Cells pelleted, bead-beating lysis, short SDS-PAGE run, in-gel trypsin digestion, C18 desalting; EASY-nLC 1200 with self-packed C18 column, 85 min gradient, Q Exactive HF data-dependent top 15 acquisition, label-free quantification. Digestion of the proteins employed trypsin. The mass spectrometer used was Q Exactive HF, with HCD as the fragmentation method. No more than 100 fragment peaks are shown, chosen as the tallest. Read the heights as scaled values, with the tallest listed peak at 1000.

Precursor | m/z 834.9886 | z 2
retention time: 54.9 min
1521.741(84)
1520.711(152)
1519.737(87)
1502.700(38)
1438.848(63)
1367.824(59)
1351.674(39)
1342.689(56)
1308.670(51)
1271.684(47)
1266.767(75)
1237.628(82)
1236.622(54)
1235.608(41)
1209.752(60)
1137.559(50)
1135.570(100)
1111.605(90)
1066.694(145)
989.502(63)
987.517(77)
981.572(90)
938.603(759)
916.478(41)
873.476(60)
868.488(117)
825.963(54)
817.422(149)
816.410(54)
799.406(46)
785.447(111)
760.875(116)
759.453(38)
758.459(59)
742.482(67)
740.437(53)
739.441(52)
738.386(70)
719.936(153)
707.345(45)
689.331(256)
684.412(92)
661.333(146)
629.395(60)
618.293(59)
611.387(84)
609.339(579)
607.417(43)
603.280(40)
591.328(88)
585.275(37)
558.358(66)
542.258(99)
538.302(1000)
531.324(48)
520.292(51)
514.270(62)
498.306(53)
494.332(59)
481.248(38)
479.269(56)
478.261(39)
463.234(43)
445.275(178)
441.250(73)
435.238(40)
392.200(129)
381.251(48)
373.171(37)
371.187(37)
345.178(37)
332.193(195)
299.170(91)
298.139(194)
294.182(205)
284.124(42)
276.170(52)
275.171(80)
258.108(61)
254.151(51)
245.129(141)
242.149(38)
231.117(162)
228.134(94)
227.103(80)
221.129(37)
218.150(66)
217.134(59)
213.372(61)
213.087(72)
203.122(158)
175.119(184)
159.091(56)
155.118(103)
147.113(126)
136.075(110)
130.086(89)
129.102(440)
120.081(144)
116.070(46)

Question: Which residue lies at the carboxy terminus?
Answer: Lysine, written K.

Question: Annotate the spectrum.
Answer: y10 at 938.603, y1-H2O at 129.102, y4 at 332.193, y5 at 445.275, b2 at 231.117, a2 at 203.122, y15++ at 719.936, y11 at 1066.694, y1 at 147.113, y16++ at 785.447, int(LGG) at 228.134, y14++ at 684.412, int(LGGA) at 299.170, b11 at 1111.605, y1-NH3 at 130.086, y3 at 275.171, y13 at 1266.767, y8 at 742.482, y2 at 218.150, y6 at 558.358, y15 at 1438.848, y7 at 629.395, y12 at 1209.752, y14 at 1367.824, int(PVLAI) at 494.332, int(PVLA) at 381.251, int(PVLAIL) at 607.417, b6 at 603.280, int(ATGE[+14.0157]) at 373.171, b6-H2O at 585.275

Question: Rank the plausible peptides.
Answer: VMATGE[+14.0157]KPVLAILGGAK
Confidence: highly likely, 90%
Other contenders: none close

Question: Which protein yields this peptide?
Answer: Phosphoglycerate kinase (pgk, A0A1H4L2Y0, Maribacter dokdonensis), residues 182 to 198.

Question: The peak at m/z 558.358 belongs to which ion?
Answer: The ion at m/z 558.358 is y6, corresponding to the last 6 residues (ILGGAK), charge 1+.